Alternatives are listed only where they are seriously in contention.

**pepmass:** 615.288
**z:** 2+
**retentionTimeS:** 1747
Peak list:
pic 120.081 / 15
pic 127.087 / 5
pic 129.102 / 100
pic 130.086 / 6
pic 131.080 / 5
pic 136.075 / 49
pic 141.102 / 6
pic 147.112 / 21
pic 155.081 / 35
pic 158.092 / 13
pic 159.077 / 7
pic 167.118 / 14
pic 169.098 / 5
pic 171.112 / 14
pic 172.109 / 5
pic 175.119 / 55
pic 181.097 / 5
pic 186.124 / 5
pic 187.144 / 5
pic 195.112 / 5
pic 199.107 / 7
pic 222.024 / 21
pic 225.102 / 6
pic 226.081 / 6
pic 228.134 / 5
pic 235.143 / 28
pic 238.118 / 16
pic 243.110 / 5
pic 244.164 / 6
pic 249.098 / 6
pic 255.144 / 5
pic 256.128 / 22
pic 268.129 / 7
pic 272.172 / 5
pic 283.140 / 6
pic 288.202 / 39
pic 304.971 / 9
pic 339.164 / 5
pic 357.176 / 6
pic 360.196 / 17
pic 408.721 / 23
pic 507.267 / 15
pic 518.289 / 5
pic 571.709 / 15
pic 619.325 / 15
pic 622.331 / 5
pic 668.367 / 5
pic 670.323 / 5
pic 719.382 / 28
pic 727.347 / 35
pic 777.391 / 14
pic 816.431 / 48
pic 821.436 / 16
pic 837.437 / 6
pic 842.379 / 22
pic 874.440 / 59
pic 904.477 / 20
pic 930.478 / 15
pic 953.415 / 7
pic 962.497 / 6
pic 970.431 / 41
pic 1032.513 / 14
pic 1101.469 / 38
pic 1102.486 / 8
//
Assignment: KMQDGYFGGAR
Assignment confidence: 99%
Share of listed intensity explained: 30%; Protein match: Phosphorylase b kinase regulatory subunit alpha, skeletal muscle isoform (Phka1, P18826); Protein's organism: Mus musculus; Neutral mass: 1228.561 Da; Order taken from the database: G8-A10
Matched peaks: 120.081: Imm-F, 136.075: Imm-Y, 158.092: y1-NH3, 175.119: y1, 243.110: b2-NH3, 360.196: y4, 507.267: y5, 670.323: y6, 727.347: y7, 842.379: y8, 953.415: y9-NH3, 970.431: y9, 1101.469: y10

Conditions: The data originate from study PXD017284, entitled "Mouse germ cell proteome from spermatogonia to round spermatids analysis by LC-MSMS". The sample under study is from Mus musculus. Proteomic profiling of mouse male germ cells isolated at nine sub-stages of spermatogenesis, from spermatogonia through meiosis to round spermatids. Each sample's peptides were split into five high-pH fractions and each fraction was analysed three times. The sample: material: male germ cells; fraction: fraction 3. The proteins were cleaved with trypsin. Recorded with HCD fragmentation (instrument: Q Exactive HF).